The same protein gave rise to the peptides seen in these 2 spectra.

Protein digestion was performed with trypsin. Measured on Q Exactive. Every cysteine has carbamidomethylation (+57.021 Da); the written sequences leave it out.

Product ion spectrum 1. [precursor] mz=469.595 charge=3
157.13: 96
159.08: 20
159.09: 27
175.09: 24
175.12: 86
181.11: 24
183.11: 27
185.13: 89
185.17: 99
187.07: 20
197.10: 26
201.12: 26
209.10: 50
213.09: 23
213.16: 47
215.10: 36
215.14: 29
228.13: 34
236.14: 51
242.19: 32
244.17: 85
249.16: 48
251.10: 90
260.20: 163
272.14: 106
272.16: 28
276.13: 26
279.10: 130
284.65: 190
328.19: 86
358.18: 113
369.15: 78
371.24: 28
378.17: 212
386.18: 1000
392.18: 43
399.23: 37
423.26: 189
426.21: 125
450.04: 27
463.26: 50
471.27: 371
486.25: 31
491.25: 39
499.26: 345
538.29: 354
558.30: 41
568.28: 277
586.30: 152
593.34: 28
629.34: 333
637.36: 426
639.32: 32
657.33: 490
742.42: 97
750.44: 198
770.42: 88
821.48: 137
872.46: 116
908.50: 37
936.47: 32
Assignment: RDNISALVDYLK (confidence 0.99)
Fragment ions:
b3 386.18
b6 657.33
y5 637.36
a4 471.27
y4 538.29
b4 499.26
a6 629.34
b5-H2O 568.28
internal VDY 378.17
y6 750.44
b5-H2O++ 284.65
y3 423.26
y2 260.20
b5 586.30
y7 821.48
internal DY 279.10
a3 358.18
b2 272.14
internal LV-CO 185.17
a7 742.42
internal AL-CO 157.13
internal DY-CO 251.10
internal AL 185.13
b7 770.42
internal LVD 328.19
b3-NH3 369.15
internal LV 213.16
internal DYL 392.18
a5 558.30
internal LVDY 491.25
y8 908.50
internal ALVD 399.23
internal VD 215.10
y2-H2O 242.19
b6-H2O 639.32
internal ISA 272.16
internal IS-H2O 183.11
internal IS 201.12
internal SA 159.08

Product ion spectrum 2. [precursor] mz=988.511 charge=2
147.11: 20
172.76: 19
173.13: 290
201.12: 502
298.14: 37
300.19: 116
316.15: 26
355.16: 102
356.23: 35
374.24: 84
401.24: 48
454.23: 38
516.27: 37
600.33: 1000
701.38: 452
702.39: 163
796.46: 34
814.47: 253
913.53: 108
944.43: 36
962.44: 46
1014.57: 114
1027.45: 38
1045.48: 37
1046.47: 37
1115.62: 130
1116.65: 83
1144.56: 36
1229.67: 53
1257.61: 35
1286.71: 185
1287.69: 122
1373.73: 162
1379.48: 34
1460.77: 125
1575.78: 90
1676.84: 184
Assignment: TVVTDSSGNTTVLTPEQVK (confidence 0.99)
Fragment ions:
y5 600.33
b2 201.12
y6 701.38
a2 173.13
y7 814.47
y16 1676.84
y13 1373.73
y10 1115.62
y14 1460.77
b3 300.19
y9 1014.57
y8 913.53
internal PEQ 355.16
y15 1575.78
y3 374.24
y11 1229.67
b4 401.24
b10 962.44
internal PEQV 454.23
b5 516.27
b11-NH3 1046.47
internal VTD-H2O 298.14
b11-H2O 1045.48
b10-H2O 944.43
y3-H2O 356.23
y7-H2O 796.46
internal VTD 316.15
y1 147.11

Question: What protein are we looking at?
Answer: Photosystem II extrinsic protein V (psbV, A0T0N2, Thalassiosira pseudonana).

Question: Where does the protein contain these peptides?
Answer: TVVTDSSGNTTVLTPEQVK (35-53), RDNISALVDYLK (92-103).

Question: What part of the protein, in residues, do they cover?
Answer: 19% of the protein: 31 of 163 residues.